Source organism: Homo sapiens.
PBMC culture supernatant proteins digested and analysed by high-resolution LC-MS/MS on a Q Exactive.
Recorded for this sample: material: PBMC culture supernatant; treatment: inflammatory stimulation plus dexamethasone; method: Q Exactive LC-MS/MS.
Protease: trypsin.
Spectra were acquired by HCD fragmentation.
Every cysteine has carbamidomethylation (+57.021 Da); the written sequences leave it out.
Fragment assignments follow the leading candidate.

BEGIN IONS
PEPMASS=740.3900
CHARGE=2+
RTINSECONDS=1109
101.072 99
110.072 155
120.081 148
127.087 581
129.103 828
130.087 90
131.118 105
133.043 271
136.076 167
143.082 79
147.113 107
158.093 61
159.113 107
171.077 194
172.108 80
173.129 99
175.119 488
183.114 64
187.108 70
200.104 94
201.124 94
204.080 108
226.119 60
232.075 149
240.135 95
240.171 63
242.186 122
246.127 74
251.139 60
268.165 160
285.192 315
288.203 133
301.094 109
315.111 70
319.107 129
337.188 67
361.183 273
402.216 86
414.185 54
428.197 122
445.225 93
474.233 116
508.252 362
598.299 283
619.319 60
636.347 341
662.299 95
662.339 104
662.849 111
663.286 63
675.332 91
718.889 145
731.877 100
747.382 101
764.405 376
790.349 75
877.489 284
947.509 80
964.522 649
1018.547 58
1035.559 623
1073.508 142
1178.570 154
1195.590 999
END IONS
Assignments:
175.119,y1
361.183,y3
508.252,y4
636.347,y5
764.405,y6
877.489,y7
964.522,y8
1035.559,y9
1195.590,y10
598.299,y10++
285.192,b2
445.225,b3
158.093,y1-NH3
619.319,y5-NH3
747.382,y6-NH3
1178.570,y10-NH3
268.165,b2-NH3
428.197,b3-NH3
129.103,a1
731.877,prec-NH3++
173.129,int(SL-CO)
183.114,int(SL-H2O)
201.124,int(SL)
204.080,int(CA-CO)
232.075,int(CA)
301.094,int(CAS-H2O)
319.107,int(CAS)
101.072,immonium Q
120.081,immonium F
133.043,immonium C(cam)
Top candidate: (carb)-LKCASLQKFGER, 99%
Modifications: carbamylation on the N-terminus
Elemental formula: C63H106N20O19S
Monoisotopic mass: 1478.7664 Da
Protein match: Albumin (ALB, P02768)
Protein positions: 222-233